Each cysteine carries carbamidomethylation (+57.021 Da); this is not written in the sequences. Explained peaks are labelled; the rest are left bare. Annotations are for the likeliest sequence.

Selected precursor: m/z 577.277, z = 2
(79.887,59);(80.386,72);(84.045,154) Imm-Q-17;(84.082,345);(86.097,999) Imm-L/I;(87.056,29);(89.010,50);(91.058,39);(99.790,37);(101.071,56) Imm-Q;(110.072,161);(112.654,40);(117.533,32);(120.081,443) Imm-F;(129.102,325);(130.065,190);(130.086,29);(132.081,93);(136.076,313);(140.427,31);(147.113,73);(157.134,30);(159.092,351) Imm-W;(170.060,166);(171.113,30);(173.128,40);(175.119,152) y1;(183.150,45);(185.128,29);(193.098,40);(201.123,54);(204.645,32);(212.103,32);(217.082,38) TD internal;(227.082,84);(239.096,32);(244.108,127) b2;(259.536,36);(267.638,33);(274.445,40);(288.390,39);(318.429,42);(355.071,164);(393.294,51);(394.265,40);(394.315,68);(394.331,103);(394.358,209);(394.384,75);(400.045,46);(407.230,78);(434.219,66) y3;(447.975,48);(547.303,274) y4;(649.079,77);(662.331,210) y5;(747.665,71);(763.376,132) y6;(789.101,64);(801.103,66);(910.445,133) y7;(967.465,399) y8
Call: WGFTDLMQR - 0.99
Modified residues: none
Elemental formula: C52H76N14O14S
Monoisotopic mass: 1152.5386 Da
Intensity explained: 48%
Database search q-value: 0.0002
Source protein: non-specific serine/threonine protein kinase (A0A3Q0KTY2)
Organism: Schistosoma mansoni
Order not fixed by the main ion series: M7-Q8

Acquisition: The sample is from Schistosoma mansoni. The sample: material: esophageal fragment; time: adult, 45 days after mouse infection. The enzyme used for digestion was trypsin.